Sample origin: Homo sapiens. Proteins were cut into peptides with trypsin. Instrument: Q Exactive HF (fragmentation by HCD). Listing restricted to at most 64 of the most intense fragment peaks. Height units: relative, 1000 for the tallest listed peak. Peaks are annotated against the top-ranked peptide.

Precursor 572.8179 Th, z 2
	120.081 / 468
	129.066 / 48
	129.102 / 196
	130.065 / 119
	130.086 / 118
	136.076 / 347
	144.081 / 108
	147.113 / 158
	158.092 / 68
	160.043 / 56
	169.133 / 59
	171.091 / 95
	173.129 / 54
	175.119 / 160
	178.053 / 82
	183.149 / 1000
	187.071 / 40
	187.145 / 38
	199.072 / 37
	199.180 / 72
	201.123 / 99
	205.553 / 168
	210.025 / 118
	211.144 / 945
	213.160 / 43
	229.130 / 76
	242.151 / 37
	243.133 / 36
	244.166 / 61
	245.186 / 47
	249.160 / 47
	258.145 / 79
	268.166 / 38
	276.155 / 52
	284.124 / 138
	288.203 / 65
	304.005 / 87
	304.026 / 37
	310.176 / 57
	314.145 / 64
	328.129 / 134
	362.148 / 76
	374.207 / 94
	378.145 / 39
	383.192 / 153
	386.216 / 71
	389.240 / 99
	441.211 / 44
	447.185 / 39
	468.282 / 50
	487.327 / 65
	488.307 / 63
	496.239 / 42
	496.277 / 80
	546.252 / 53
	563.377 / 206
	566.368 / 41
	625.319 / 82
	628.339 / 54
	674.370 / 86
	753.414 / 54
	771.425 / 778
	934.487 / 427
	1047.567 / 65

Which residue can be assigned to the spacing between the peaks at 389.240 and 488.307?
The separation is 99.067, consistent with valine (V) at residue mass 99.068.

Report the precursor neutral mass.
Subtract 1.00728 from the m/z and multiply the result by 2: 1143.621 Da.

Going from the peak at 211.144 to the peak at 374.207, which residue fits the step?
A residue mass of 163.063, that of tyrosine (Y), matches the observed gap of 163.063.

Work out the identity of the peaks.
183.149 is a2, 211.144 is b2, 771.425 is y7, 934.487 is y8, 136.076 is imm Y, 129.102 is y1-H2O, 147.113 is y1, 383.192 is int. PGEV, 284.124 is int. PGE, 130.086 is y1-NH3, 389.240 is y3, 374.207 is b3, 674.370 is y6, 625.319 is int. PGEVLE, 496.277 is int. PGEVL, 258.145 is y2-H2O, 386.216 is y7^2+, 1047.567 is y9, 488.307 is y4, 753.414 is y7-H2O, 276.155 is y2, 213.160 is int. VL, 187.071 is int. GE, 447.185 is int. YPGE, 243.133 is int. LE

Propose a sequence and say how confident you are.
{"PLYPGEVLEK": "firm"}

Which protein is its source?
Major vault protein (MVP, Q14764), residues 98 to 107.

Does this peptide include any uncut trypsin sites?
Zero missed sites.